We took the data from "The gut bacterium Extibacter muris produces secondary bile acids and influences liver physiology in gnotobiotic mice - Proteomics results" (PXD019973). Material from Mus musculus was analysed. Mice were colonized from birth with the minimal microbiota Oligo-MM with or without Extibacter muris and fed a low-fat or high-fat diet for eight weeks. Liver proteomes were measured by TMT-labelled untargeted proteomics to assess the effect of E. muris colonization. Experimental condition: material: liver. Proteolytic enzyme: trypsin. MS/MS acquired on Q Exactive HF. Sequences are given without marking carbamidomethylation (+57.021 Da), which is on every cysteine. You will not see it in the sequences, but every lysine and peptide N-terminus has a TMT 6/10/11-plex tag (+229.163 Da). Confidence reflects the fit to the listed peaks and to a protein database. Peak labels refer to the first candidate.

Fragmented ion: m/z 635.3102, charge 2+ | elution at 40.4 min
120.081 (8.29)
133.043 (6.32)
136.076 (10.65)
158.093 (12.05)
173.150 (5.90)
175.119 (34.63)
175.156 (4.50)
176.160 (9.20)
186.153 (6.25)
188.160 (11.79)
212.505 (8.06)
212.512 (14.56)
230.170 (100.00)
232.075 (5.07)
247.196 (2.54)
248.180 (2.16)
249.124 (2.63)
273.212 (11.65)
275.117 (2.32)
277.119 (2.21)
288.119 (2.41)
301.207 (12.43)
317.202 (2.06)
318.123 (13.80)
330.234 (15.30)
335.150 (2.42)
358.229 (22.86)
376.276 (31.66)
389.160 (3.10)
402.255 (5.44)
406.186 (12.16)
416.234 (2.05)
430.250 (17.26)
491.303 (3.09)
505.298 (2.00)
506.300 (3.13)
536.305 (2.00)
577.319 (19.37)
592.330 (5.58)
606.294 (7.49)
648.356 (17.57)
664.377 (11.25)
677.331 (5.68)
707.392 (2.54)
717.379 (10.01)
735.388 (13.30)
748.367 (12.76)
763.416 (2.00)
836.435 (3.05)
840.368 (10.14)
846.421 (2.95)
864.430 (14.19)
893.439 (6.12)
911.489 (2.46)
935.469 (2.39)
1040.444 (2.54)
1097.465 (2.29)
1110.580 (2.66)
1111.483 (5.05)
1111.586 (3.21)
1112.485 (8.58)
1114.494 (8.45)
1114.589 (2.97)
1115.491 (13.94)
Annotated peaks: 175.119 y1; 335.150 y2; 406.186 y3; 840.368 y7; 301.207 b1; 430.250 b2; 577.319 b3; 648.356 b4; 735.388 b5; 864.430 b6; 935.469 b7; 158.093 y1-NH3; 318.123 y2-NH3; 389.160 y3-NH3; 717.379 b5-H2O; 846.421 b6-H2O; 273.212 a1; 402.255 a2; 707.392 a5; 836.435 a6; 288.119 int ASE; 120.081 imm(F); 133.043 imm(C(cam)); 230.170 intact tag
Suggested sequence: AEFASEACR (99%)
Modifications: only the fixed ones
Molecular formula: C50[13C]4H85N14[15N]O18S
Explained intensity: 55%
Cleavages seen: 8 of 8
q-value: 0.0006
Protein match: Selenoprotein F (Selenof, Q9ERR7)
Measured neutral mass: 1268.606 Da